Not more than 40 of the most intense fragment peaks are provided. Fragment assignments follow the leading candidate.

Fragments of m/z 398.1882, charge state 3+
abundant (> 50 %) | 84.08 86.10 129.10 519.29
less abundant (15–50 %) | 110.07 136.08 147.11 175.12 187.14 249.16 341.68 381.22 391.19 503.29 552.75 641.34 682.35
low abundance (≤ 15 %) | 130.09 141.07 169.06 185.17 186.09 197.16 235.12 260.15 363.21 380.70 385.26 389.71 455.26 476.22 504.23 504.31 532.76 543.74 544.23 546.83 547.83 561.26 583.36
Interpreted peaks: 147.11 y1 +K | 381.22 y3 +PH | 641.34 y5 +PY | 389.71 y6^2 +H | 504.23 y8^2 +ND | 561.26 y9^2 +N | 186.09 b2 +AN | 129.10 y1-18 | 130.09 y1-17 | 363.21 y3-18 | 552.75 y9-17^2 | 169.06 b2-17 | 84.08 Imm-K-17 | 110.07 Imm-H | 136.08 Imm-Y
Suggested sequence: ANNDHPYPHK (confidence 0.99)
Precursor error: +0.5 ppm; Intensity explained: 47%; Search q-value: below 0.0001; Protein: Lysine--tRNA ligase (100114247, A0A7M7IQY8); Species: Nasonia vitripennis; Observed mass: 1191.543 Da; Residues whose order the peaks leave open: N3-D4, P6-Y7, P8-H9

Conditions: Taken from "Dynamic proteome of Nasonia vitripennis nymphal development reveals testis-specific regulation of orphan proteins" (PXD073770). The sample derives from Nasonia vitripennis. Digest: trypsin. Data acquired on Q Exactive HF.